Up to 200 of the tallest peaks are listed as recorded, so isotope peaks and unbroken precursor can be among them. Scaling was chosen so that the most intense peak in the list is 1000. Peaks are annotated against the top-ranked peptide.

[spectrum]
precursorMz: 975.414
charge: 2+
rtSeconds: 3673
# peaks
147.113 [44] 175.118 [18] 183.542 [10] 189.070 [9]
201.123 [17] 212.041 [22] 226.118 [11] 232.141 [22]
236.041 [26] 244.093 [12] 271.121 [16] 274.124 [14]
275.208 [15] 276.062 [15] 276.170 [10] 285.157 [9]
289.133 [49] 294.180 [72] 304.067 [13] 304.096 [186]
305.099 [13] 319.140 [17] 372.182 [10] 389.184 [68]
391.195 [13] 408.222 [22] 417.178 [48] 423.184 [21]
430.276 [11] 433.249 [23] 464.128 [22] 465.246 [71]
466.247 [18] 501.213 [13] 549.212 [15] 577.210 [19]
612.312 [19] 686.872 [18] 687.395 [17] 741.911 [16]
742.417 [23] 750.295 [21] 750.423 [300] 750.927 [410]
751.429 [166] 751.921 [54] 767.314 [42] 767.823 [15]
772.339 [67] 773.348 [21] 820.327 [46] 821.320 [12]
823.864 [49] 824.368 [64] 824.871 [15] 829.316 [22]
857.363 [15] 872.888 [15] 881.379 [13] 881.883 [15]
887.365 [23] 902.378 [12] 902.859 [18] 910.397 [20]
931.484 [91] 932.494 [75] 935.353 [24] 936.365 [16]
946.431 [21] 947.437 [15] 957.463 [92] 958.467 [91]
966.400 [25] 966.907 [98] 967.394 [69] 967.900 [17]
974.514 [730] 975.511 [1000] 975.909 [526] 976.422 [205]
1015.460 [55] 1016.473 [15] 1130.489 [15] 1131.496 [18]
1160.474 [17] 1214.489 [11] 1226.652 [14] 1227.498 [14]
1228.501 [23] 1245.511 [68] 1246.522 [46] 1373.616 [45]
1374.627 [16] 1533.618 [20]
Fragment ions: 147.113 y1; 294.180 y2; 408.222 y3; 465.246 y4; 612.312 y5; 772.339 y6; 887.365 y7; 1015.460 y8; 1130.489 y9; 1245.511 y10; 1373.616 y11; 1533.618 y12; 767.314 y12++; 823.864 y13++; 881.379 y14++; 189.070 b2; 304.096 b3; 417.178 b4; 577.210 b5; 820.327 b7; 935.353 b8; 276.170 y2-H2O; 391.195 y3-NH3; 1227.498 y10-H2O; 1228.501 y10-NH3; 1160.474 b10-H2O; 389.184 a4; 549.212 a5; 966.400 parent-H2O++; 966.907 parent-NH3++; 319.140 int. FGN; 305.099 b3 iso1; 466.247 y4 iso1; 767.823 y12++ iso1; 773.348 y6 iso1; 824.368 y13++ iso1; 824.871 y13++ iso2; 881.883 y14++ iso1; 936.365 b8 iso1; 1016.473 y8 iso1; 1131.496 y9 iso1; 1246.522 y10 iso1; 1374.627 y11 iso1
Top hit: MGDLC(+57.02)KDDKDC(+57.02)FGNFK
ID confidence: very strong, 99%
Molecular formula: C81H124N22O28S3; Intensity explained: 25%; Bonds covered: 14 of 15; From protein: WAP domain-containing protein (NEMVEDRAFT_v1g113727, A7SCV5); Residues: 297-312; Measured neutral mass: 1948.813 Da; Residues whose order the peaks leave open: M1-G2

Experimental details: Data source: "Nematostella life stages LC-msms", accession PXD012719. The sample under study is from Nematostella vectensis. Enzyme used for proteolysis: trypsin. Peptides were fragmented with HCD and the spectra were recorded on Q Exactive.